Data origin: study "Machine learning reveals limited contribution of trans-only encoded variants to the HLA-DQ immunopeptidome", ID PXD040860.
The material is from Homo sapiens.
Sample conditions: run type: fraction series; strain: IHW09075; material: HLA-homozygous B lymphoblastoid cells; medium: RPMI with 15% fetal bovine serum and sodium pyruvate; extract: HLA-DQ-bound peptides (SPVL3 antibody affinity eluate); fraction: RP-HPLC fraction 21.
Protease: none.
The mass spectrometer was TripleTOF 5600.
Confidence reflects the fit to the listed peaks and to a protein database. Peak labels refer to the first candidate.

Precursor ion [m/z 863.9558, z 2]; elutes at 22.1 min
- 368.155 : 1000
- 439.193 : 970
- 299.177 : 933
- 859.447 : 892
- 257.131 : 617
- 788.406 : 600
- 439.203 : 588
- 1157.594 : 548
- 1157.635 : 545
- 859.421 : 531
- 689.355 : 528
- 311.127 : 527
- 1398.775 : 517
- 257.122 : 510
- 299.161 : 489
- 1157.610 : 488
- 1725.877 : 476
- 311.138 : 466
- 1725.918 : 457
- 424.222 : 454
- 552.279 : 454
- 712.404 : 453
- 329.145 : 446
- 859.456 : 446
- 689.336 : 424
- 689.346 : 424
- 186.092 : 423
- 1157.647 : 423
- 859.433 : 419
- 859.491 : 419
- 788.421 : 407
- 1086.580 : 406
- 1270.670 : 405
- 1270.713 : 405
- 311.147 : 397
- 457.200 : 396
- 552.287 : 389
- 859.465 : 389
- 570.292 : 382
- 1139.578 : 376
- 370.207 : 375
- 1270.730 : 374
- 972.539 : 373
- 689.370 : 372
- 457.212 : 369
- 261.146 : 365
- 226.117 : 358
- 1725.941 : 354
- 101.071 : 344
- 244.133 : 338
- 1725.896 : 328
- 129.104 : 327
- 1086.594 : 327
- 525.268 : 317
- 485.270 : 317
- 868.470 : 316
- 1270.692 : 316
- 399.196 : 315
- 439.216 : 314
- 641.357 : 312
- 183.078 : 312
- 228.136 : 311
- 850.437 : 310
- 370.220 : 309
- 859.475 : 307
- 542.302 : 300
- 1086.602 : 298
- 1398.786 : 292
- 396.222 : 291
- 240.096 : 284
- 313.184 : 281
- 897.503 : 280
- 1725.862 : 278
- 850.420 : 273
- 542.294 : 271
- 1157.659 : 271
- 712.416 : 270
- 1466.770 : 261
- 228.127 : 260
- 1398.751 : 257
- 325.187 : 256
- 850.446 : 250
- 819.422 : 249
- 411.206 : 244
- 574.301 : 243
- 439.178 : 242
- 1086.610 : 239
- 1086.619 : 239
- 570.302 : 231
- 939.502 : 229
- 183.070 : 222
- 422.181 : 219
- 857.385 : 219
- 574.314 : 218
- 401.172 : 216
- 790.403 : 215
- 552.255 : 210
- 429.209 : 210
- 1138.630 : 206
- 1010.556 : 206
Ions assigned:
- y2, 261.146
- y5, 574.314
- y6, 689.346
- y7, 788.421
- y8, 859.456
- y9, 972.539
- y10, 1086.580
- y11, 1157.610
- y12, 1270.692
- y14, 1398.751
- b3, 329.145
- b5, 457.200
- b6, 570.292
- b9, 868.470
- b10, 939.502
- b13^2, 641.357
- b15, 1466.770
- b16^2, 790.403
- y4-NH3, 429.209
- y11-H2O, 1139.578
- y11-H2O^2, 570.302
- b2-H2O, 183.078
- b3-H2O, 311.138
- b4-H2O, 368.155
- b5-H2O, 439.193
- b6-H2O, 552.279
- b9-H2O, 850.446
- a6, 542.294
- int(AQG), 257.122
- int(LAN), 299.177
- int(GALA), 313.184
- int(QGAL), 370.207
- imm(Q), 101.071
Ranked matches:
  EAQGALANIAVDKANLE: 99%
Mods: none
Elemental formula: C73H123N21O27
Precursor mass error: +4.2 ppm
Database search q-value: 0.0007
From protein: HLA class II histocompatibility antigen, DR alpha chain (HLA-DRA, P01903)
Residues: 80-96